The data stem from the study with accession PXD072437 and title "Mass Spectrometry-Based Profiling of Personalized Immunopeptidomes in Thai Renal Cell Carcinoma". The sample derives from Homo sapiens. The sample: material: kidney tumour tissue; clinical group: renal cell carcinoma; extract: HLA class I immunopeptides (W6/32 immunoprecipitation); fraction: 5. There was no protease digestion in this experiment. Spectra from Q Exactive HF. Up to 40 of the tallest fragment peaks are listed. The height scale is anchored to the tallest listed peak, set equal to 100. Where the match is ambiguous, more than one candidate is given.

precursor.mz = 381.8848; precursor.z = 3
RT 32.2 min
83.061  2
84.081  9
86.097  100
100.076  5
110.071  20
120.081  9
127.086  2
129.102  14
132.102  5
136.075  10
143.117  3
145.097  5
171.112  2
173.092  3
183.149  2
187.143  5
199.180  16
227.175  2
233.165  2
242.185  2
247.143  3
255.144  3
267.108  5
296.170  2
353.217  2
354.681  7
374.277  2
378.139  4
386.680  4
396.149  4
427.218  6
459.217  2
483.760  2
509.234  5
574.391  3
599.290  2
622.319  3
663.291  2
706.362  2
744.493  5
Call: HEEIIKVYL 99%
Chemical formula: C54H86N12O15
Monoisotopic mass: 1142.6336 Da
Intensity explained: 65%
Backbone bonds with an ion: 5 of 8
From protein: Tuftelin (TUFT1, Q9NNX1)
Protein positions: 74-82
Species: Homo sapiens
Precursor neutral mass: 1142.633 Da
Order not fixed by the main ion series: H1-E2, K6-Y8
Fragment matches: y(1) at 132.102, b(2) at 267.108, b(3) at 396.149, b(4) at 509.234, b(5) at 622.319, b(3)-H2O at 378.139, II-CO internal at 199.180, II internal at 227.175, IK internal at 242.185, immonium K-NH3 at 84.081, immonium L/I at 86.097, immonium H at 110.071, immonium Y at 136.075